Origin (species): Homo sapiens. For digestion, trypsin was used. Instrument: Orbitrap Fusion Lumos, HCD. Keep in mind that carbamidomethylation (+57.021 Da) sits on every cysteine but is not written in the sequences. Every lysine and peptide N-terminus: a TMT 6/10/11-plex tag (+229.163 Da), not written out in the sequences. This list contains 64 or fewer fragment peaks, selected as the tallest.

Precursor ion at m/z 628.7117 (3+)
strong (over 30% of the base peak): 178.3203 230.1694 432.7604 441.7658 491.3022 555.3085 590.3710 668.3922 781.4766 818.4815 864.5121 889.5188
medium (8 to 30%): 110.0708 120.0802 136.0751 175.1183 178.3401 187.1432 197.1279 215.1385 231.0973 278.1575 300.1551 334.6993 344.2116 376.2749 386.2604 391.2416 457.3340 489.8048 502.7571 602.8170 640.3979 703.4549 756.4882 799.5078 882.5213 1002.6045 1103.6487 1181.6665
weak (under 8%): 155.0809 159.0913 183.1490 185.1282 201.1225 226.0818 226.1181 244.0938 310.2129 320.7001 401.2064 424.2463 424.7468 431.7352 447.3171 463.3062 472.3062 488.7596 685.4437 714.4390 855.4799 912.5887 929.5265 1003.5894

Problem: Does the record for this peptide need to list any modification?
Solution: Nope.

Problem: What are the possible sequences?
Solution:
1. GGPNIITLADIVKD (confidence 99%)

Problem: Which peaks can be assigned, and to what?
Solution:
internal-GP 155.0809
internal-LA 185.1282
internal-IT-CO 187.1432
internal-IT-H2O 197.1279
internal-IT 215.1385
cleaved tag 230.1694
internal-LAD 300.1551
b2+ 344.2116
internal-VK 457.3340
y2+ 491.3022
b4+ 555.3085
y3+ 590.3710
a5+ 640.3979
b5+ 668.3922
y4-H2O+ 685.4437
y4+ 703.4549
b6+ 781.4766
y5+ 818.4815
b7-H2O+ 864.5121
b7+ 882.5213
y6+ 889.5188
y7+ 1002.6045
y8+ 1103.6487
b10+ 1181.6665